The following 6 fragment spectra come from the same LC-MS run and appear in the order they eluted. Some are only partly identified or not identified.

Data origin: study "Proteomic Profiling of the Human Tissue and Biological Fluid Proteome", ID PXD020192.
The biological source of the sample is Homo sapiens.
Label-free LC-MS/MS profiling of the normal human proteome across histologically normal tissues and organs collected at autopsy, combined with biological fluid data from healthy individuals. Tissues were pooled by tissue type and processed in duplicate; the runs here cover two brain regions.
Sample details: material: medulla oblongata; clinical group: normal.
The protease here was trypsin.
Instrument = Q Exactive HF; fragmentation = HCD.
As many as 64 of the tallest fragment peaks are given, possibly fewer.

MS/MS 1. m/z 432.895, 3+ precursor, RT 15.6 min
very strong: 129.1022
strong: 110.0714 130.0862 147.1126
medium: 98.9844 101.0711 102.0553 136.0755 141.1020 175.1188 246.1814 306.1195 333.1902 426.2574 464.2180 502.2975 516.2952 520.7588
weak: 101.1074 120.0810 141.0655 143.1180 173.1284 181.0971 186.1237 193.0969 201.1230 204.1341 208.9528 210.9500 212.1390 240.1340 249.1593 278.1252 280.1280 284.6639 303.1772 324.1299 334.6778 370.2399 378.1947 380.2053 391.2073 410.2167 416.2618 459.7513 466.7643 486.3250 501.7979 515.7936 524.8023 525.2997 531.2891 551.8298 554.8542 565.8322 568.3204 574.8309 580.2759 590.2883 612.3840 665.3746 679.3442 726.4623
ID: [+57.0215]-AKLGDSHDLQR (55%) or AK[+57.0215]LGDSHDLQR (15%) or something unlisted (30%)
Assigned peaks (first sequence): {"y1+": 175.1188, "y2+": 303.1772, "y3+": 416.2618, "y4+": 531.2891, "y5++": 334.6778, "y6++": 378.1947, "y8++": 464.2180, "y9++": 520.7588, "b2-NH3+": 240.1340, "b2-H2O++": 120.0810, "a1+": 101.0711, "K immonium": 101.1074, "H immonium": 110.0714}

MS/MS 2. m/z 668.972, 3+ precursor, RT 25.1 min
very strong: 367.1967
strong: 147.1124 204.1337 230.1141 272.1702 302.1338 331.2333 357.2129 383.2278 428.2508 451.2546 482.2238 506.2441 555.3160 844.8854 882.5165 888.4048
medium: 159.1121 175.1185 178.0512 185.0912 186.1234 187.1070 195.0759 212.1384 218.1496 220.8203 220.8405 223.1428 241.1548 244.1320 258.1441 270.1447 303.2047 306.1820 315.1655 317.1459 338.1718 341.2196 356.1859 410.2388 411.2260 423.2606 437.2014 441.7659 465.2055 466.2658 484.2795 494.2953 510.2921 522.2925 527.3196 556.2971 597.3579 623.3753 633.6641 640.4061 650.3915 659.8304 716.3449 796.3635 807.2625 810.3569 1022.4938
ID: TQSPC[+57.0215]FGDDDPAK[+57.0215]KEPR (15%) or TQSPC[+57.0215]FGDDDPAKK[+57.0215]EPR (15%) or TQSPC[+57.0215]FGDDDPAKKE[+57.0215]PR (5%) or something unlisted (65%)
Assigned peaks (first sequence): {"y1+": 175.1185, "y2+": 272.1702, "y7+": 882.5165, "y7++": 441.7659, "y12++": 716.3449, "y13++": 796.3635, "y14++": 844.8854, "y15++": 888.4048, "b2+": 230.1141, "b3+": 317.1459}

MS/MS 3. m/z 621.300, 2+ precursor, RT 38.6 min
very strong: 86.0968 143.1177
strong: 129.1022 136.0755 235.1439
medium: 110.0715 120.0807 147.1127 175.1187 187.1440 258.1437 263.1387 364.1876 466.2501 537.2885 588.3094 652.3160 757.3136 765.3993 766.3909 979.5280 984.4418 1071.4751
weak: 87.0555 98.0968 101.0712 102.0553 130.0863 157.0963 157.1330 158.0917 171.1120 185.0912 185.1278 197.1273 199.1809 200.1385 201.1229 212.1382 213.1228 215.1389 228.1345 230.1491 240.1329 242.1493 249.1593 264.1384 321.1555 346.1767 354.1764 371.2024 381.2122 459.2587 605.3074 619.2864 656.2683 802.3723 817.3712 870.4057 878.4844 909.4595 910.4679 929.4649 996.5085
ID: [+57.0215]-ISNITC[+57.0215]DSFK (85%) or something unlisted (15%)
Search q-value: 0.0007; Organism: Homo sapiens; Order not shown by the fragments: C6-D7, S8-F9
Assigned peaks: {"y1+": 147.1127, "y3+": 381.2122, "y5+": 656.2683, "y6+": 757.3136, "y7+": 870.4057, "y8+": 984.4418, "y9+": 1071.4751, "b1+": 171.1120, "b2+": 258.1437, "y1-H2O+": 129.1022, "y1-NH3+": 130.0863, "y3-NH3+": 364.1876, "b2-H2O+": 240.1329, "b3-H2O+": 354.1764, "a1+": 143.1177, "a2+": 230.1491, "L/I immonium": 86.0968, "N immonium": 87.0555, "F immonium": 120.0807}

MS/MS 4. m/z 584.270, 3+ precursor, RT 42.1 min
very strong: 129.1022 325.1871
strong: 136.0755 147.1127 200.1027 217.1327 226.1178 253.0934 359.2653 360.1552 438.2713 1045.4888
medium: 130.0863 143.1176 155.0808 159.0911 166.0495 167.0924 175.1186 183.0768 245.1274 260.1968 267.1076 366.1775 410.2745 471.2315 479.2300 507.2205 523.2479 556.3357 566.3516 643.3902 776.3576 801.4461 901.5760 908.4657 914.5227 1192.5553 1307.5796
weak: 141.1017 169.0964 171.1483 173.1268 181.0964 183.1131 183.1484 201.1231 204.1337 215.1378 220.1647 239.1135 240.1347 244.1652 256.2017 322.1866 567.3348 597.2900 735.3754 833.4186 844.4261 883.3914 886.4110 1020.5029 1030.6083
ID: AQPFDFPDDNQNSKK (90%)
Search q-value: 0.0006; Organism: Homo sapiens; Order not shown by the fragments: A1-Q2, P3-F4, P7-K14
Assigned peaks: {"y1+": 147.1127, "y9+": 1045.4888, "y9++": 523.2479, "y10+": 1192.5553, "y11+": 1307.5796, "y13++": 776.3576, "b2+": 200.1027, "y1-H2O+": 129.1022, "y1-NH3+": 130.0863, "b2-NH3+": 183.0768}

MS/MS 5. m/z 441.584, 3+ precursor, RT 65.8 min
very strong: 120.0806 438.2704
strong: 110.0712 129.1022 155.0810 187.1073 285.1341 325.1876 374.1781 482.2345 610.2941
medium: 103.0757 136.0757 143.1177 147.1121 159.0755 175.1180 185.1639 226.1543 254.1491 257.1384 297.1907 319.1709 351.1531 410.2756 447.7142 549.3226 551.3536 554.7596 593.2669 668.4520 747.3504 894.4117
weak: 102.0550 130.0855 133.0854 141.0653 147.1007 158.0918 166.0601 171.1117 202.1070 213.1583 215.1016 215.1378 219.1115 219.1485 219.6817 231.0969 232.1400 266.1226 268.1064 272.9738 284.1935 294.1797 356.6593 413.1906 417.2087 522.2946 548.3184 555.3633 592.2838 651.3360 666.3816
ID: [+57.0215]-LKYPLEEFVK (30%) or something unlisted (70%)
Assigned peaks: {"y1+": 147.1121, "y4+": 522.2946, "y5+": 651.3360, "b1+": 171.1117, "y1-H2O+": 129.1022, "y1-NH3+": 130.0855, "a1+": 143.1177, "E immonium": 102.0550, "F immonium": 120.0806, "Y immonium": 136.0757}

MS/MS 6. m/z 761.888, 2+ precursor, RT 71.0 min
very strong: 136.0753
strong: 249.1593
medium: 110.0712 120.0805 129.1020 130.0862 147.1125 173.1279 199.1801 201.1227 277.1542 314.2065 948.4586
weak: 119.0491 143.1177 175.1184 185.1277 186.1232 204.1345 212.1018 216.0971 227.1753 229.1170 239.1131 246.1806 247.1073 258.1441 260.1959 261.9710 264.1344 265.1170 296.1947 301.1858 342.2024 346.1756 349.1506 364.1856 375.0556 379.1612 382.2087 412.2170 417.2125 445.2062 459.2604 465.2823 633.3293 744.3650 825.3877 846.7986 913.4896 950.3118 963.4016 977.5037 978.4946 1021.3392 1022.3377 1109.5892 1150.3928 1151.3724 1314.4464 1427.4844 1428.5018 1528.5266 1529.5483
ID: QYGIIPW[+31.9898]NAFPGK (65%) or something unlisted (35%)
Assigned peaks: {"y1+": 147.1125, "y2+": 204.1345, "y3+": 301.1858, "y6+": 633.3293, "y8+": 948.4586, "b3+": 349.1506, "y1-H2O+": 129.1020, "y1-NH3+": 130.0862, "y2-H2O+": 186.1232, "b4-NH3+": 445.2062, "a2+": 264.1344, "F immonium": 120.0805, "Y immonium": 136.0753}